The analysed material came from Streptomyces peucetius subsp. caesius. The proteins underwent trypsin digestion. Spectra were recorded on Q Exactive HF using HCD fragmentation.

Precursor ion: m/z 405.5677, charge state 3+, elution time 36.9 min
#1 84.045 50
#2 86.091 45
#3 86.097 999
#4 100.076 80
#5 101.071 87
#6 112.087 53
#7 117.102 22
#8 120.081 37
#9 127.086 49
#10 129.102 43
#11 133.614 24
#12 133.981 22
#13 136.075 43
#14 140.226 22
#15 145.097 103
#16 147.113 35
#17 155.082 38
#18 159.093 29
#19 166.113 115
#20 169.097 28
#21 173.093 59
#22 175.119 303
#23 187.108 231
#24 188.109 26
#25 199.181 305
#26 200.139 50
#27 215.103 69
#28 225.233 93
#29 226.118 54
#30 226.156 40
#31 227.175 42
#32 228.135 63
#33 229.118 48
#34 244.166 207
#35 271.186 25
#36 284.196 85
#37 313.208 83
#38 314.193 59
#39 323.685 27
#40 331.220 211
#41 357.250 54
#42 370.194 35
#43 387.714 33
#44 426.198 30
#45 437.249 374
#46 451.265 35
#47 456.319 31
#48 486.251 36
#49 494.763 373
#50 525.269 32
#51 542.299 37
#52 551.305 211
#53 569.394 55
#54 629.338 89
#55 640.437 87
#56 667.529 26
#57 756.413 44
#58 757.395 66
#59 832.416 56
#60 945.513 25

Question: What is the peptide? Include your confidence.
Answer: LLDVQSLDRR
Estimated confidence: 99%

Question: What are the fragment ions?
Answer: Q-NH3 immonium = 84.045, L/I immonium = 86.097, Q immonium = 101.071, R-NH3 immonium = 112.087, y2^2 = 166.113, y1 = 175.119, internal-DV-CO = 187.108, a2 = 199.181, internal-VQ-CO = 200.139, internal-DV = 215.103, b2 = 227.175, internal-VQ = 228.135, internal-LD = 229.118, y2-H2O = 313.208, y2-NH3 = 314.193, y5^2 = 323.685, y2 = 331.220, y6^2 = 387.714, y7^2 = 437.249, y8-NH3^2 = 486.251, y8^2 = 494.763, y4-NH3 = 542.299, y9^2 = 551.305, y5-NH3 = 629.338, y6-H2O = 756.413, y6-NH3 = 757.395

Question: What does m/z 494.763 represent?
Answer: The ion y8^2 accounts for m/z 494.763: the last 8 residues (DVQSLDRR), charge 2+.

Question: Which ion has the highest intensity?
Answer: The ion L/I immonium gives the peak at m/z 86.097; it corresponds to the immonium ion of leucine or isoleucine.